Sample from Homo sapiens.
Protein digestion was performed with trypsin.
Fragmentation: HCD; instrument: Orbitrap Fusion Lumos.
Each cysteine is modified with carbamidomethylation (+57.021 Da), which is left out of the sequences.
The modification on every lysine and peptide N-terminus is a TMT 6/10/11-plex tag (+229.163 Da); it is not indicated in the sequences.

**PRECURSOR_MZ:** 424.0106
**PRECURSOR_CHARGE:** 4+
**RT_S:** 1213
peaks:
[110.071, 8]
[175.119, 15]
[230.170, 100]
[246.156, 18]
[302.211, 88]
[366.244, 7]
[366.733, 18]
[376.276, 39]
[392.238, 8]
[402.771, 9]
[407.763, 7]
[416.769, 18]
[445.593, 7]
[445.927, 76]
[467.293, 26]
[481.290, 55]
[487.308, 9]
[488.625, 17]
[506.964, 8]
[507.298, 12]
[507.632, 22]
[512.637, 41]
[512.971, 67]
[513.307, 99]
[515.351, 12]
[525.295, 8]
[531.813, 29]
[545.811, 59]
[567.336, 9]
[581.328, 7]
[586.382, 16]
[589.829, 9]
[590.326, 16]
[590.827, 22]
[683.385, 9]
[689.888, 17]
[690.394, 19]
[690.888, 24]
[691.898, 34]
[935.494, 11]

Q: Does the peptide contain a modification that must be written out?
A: The answer is no.

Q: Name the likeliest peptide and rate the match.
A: GKSTEEARK (0.99)

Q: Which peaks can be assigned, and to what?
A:
m/z 376.276: y1
m/z 302.211: y3^2
m/z 366.733: y4^2
m/z 525.295: y7^2
m/z 366.244: b3^2
m/z 416.769: b4^2
m/z 481.290: b5^2
m/z 545.811: b6^2
m/z 581.328: b7^2
m/z 515.351: y2-NH3
m/z 407.763: b4-H2O^2
m/z 230.170: tag ion